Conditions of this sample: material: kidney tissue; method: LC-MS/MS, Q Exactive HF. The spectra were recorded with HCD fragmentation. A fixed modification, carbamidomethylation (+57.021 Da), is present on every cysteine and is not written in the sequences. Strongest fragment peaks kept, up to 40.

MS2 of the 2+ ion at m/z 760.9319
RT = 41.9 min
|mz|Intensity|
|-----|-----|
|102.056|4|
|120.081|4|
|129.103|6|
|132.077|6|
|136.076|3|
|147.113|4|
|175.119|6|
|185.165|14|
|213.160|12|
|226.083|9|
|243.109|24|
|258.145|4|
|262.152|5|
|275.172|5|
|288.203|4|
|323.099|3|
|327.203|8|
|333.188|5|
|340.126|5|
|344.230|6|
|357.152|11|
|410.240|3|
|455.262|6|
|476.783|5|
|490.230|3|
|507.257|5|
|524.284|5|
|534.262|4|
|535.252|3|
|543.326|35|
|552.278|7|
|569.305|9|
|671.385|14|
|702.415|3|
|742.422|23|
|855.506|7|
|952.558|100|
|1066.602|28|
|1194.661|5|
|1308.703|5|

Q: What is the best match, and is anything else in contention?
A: LVNQNPIAQPLASR [0.99]

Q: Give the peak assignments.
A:
* 175.119 = y1
* 185.165 = a2
* 213.160 = b2
* 243.109 = internal NQ
* 262.152 = y2
* 327.203 = b3
* 333.188 = y3
* 357.152 = internal NQN
* 410.240 = internal PIAQ
* 455.262 = b4
* 476.783 = y9++
* 543.326 = y5
* 552.278 = b5-NH3
* 569.305 = b5
* 671.385 = y6
* 742.422 = y7
* 855.506 = y8
* 952.558 = y9
* 1066.602 = y10
* 1194.661 = y11
* 1308.703 = y12

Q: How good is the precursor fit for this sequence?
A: The calculated m/z comes out at 760.9308, for an error of +1.4 ppm.

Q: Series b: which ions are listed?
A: b2, b3, b4 and b5.